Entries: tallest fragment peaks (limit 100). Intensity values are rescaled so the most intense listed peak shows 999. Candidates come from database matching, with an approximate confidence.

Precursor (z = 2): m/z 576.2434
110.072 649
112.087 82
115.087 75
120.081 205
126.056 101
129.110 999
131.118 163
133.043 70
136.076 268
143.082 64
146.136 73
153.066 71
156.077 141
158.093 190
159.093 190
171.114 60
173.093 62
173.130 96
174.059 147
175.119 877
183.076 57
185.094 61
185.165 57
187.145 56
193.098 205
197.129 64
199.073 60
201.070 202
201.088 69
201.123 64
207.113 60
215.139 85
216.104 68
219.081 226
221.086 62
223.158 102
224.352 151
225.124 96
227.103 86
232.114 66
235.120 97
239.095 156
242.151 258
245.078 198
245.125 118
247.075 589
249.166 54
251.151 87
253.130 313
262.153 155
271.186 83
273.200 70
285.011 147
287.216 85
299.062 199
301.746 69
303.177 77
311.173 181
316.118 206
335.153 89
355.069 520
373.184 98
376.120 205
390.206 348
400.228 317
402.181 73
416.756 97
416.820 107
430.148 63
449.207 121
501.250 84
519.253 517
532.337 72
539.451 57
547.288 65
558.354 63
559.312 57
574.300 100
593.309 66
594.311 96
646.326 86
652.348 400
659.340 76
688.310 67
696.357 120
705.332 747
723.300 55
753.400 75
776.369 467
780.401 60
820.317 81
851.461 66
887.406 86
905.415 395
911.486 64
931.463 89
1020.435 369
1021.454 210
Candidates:
1. MDEAWEQSR [99%]
Mods: none
Formula: C47H70N14O18S
Bonds covered: 8 of 8
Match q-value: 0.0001
Protein: RIMS-binding protein 2 (RIMBP2, O15034)
Position in protein: 621-629
Neutral mass: 1150.472 Da
Fragment ions:
- 175.12: y1
- 262.15: y2
- 390.21: y3
- 519.25: y4
- 705.33: y5
- 776.37: y6
- 905.42: y7
- 1020.44: y8
- 247.08: b2
- 376.12: b3
- 158.09: y1-NH3
- 245.13: y2-NH3
- 373.18: y3-NH3
- 688.31: y5-NH3
- 887.41: y7-H2O
- 219.08: a2
- 112.09: immonium R-NH3
- 159.09: immonium W

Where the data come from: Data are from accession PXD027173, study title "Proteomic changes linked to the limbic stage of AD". Species: Homo sapiens. Recorded for this sample: material: brain tissue, entorhinal cortex; clinical group: Alzheimer's disease (Braak stage III-IV); extract: NAS-d3 chemical acetylation, unenriched peptides (global proteome and acetylome). Cleaved with trypsin. Run on Q Exactive HF, fragmented with HCD.